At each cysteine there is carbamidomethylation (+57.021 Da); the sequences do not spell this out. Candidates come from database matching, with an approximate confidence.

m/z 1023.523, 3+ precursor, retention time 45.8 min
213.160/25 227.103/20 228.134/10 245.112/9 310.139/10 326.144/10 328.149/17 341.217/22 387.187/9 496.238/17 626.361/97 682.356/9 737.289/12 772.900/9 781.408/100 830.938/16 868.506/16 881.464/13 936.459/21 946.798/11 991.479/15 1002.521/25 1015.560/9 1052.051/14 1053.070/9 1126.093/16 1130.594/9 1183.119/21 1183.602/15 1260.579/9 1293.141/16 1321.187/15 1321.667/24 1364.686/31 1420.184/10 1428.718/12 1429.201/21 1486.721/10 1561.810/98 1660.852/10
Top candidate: IVQSGGYNFVNQTVPTSFNFGGKPPSLGR
P(correct): 90%
Modified residues: none
Molecular formula: C139H210N38O41
Calculated mass: 3067.5516 Da
Order taken from the database: I1-V2, G5-F9, N11-Q12, P15-T16, S17-N19, G21-K23, P24-R29
Interpreted peaks: y15++ 781.408, y15 1561.810, y6 626.361, y26++ 1364.686, y19++ 1002.521, b2 213.160, b3 341.217, y16++ 830.938, y9 868.506, y25++ 1321.187, y20++ 1052.051, y17++ 881.464, y27++ 1428.718, y27-NH3++ 1420.184, y16 1660.852, internal-VQ 228.134, y13++ 682.356, y10 1015.560, y15-NH3++ 772.900

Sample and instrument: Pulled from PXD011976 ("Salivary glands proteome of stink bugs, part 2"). The specimen is from Nezara viridula. Sample conditions: material: salivary glands; sex and stage: mature female; extract: soluble protein extract, trypsin digest. The enzyme used for digestion was trypsin. The instrument used was Q Exactive Plus.